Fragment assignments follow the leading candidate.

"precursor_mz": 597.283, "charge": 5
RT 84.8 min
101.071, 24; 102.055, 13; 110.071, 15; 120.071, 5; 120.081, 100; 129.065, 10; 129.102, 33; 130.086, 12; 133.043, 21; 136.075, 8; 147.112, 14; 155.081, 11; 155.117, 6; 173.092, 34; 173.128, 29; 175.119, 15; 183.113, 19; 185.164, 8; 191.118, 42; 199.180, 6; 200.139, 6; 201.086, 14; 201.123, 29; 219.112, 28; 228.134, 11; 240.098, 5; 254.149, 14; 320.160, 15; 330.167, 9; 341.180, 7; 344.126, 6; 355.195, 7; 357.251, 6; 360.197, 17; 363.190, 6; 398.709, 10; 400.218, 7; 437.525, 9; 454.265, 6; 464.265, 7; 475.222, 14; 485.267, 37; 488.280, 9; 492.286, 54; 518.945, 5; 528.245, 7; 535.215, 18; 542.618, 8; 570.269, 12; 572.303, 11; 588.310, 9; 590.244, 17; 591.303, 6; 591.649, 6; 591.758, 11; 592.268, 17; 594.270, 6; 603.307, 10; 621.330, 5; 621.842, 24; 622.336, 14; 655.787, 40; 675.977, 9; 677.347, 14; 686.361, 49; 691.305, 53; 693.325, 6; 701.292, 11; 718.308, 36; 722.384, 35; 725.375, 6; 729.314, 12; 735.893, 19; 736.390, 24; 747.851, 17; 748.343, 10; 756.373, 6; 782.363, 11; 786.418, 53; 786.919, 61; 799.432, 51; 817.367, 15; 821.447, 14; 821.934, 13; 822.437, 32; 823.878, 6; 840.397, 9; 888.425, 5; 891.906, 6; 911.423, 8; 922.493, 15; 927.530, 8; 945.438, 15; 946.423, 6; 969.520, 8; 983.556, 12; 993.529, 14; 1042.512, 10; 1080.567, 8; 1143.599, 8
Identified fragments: [(175.119, "y1 +R"), (360.197, "y3 +GQ"), (475.222, "y4 +D"), (590.244, "y5 +D"), (718.308, "y6 +Q"), (817.367, "y7 +V"), (945.438, "y8 +Q"), (535.215, "b8(2+)"), (591.758, "b9(2+) +I"), (655.787, "b10(2+) +Q"), (437.525, "b10(3+)"), (691.305, "b11(2+) +A"), (747.851, "b12(2+) +L"), (701.292, "y6-NH3"), (528.245, "y9-H2O(2+)"), (782.363, "b13-H2O(2+)"), (101.071, "immonium Q"), (102.055, "immonium E"), (110.071, "immonium H"), (133.043, "immonium C(cam)"), (136.075, "immonium Y")]
Candidate peptides: {"RHC[Carbamidomethyl]AYEHDIQALSTQVQQVQDDGQR": "99%"}
Modifications: carbamidomethylation on C3; Theoretical neutral mass: 2981.3798 Da; Share of listed intensity explained: 23%; Source protein: Spectrin beta chain (Sptbn2, Q68FG2); Protein positions: 1841-1865; Measured neutral mass: 2981.379 Da; Order not fixed by the main ion series: R1-D8, S13-Q17, G23-Q24
Looks chimeric with: FATVEVTDKPVDEALR (3+), giving b2 219.112, b3 320.160, y4 488.280, y5 603.307, y7 799.432, y10 1143.599

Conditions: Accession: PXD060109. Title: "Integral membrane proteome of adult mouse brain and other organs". The sample comes from Mus musculus. Sample details: genotype: wild type; material: forebrain; extract: integral membrane fraction (carbonate-extracted); time: adult. Protease for the digest: trypsin.